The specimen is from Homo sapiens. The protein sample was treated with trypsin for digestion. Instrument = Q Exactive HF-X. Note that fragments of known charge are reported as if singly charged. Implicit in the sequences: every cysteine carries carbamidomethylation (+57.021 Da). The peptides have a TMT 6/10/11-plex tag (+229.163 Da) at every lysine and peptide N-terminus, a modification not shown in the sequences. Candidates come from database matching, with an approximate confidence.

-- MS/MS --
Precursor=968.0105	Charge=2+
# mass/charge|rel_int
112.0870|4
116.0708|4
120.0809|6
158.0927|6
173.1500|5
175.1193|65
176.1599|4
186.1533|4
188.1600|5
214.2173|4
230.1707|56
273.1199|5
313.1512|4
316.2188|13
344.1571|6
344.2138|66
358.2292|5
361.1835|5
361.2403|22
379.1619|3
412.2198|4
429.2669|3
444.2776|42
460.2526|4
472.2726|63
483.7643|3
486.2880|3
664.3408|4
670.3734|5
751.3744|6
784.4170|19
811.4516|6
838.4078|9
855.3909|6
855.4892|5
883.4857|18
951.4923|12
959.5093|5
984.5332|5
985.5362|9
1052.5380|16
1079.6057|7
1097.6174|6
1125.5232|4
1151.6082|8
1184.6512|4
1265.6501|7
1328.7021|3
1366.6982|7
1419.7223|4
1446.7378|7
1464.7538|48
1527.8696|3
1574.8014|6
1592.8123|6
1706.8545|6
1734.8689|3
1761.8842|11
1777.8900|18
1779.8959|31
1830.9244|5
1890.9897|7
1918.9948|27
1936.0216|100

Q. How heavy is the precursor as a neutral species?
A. Mass (neutral) 1934.006 Da, computed as (m/z − 1.00728) × 2.

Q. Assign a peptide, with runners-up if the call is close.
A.
* NQPTNVTLSSGFVADR | 99%

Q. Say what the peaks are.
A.
112.0870 imm R-NH3
120.0809 imm F
158.0927 y(1)-NH3+
175.1193 y(1)+
230.1707 intact tag
273.1199 y(2)-NH3+
313.1512 int. PTN
316.2188 a(1)+
344.1571 y(3)-NH3+
344.2138 b(1)+
361.1835 y(3)+
379.1619 int. SSGF
412.2198 int. PTNV
444.2776 a(2)+
460.2526 y(4)+
472.2726 b(2)+
664.3408 y(6)+
670.3734 b(4)+
751.3744 y(7)+
784.4170 b(5)+
838.4078 y(8)+
855.4892 a(6)+
883.4857 b(6)+
951.4923 y(9)+
984.5332 b(7)+
1052.5380 y(10)+
1079.6057 b(8)-H2O+
1097.6174 b(8)+
1151.6082 y(11)+
1184.6512 b(9)+
1265.6501 y(12)+
1328.7021 b(11)+
1366.6982 y(13)+
1446.7378 y(14)-NH3+

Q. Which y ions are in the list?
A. y1, y3, y4, y6, y7, y8, y9, y10, y11, y12 and y13.

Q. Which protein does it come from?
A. Ribonucleases P/MRP protein subunit POP1 (POP1, Q99575), residues 15 to 30.

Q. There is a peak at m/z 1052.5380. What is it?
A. The peak at m/z 1052.5380 is y(10)+: the last 10 residues (TLSSGFVADR), charge 1+.